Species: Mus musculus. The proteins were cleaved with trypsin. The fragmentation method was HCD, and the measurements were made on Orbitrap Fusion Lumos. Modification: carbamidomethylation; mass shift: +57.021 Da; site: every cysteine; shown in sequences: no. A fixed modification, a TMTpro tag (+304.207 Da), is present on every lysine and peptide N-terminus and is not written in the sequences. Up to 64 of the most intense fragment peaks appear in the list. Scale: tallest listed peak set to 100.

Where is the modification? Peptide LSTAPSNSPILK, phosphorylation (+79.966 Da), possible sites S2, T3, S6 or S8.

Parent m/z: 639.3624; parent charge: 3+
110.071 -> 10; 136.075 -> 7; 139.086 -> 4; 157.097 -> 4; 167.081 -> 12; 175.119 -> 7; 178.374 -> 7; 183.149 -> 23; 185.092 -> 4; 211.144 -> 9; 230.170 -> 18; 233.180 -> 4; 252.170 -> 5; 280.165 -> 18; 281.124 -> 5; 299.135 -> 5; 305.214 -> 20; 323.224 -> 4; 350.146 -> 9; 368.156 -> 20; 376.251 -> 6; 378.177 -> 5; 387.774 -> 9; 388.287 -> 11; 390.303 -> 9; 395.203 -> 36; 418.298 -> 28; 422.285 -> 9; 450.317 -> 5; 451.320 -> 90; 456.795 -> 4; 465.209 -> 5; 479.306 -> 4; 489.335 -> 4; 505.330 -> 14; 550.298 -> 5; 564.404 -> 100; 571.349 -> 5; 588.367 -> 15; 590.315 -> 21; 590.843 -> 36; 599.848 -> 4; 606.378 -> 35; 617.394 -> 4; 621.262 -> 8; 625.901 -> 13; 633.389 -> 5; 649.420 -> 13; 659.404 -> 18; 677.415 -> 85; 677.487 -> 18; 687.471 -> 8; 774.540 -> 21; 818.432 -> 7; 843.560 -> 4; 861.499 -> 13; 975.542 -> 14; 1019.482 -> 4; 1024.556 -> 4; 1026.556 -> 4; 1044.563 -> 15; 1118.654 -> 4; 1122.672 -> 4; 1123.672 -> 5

The location is S8: LSTAPSNS(ph)PILK. For b6 at 861.499 and b7 at 975.542, S8 gives a match and placement on S6 gives none. The ions b3 at 606.378, b4 at 677.415 and b7 at 975.542 fit S8 and not T3. Agreement with b3 at 606.378, b4 at 677.415 and b7 at 975.542 is found for S8 but not for S2.

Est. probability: 99%
Assignments:
- internal PS-CO, 157.097
- internal PS-H2O, 167.081
- internal PI-CO, 183.149
- internal PS, 185.092
- internal PI, 211.144
- internal PSN-H2O, 281.124
- internal PSN, 299.135
- intact tag, 305.214
- y4++, 387.774
- a1, 390.303
- b1, 418.298
- y5-H3PO4++, 422.285
- y1, 451.320
- y6-H3PO4++, 479.306
- b2, 505.330
- y2, 564.404
- y8-H3PO4++, 571.349
- b3-H2O, 588.367
- b3, 606.378
- a4, 649.420
- b4-H2O, 659.404
- b4, 677.415
- y3, 677.487
- y4, 774.540
- y5-H3PO4, 843.560
- b6, 861.499
- b7, 975.542
- b8-H3PO4, 1044.563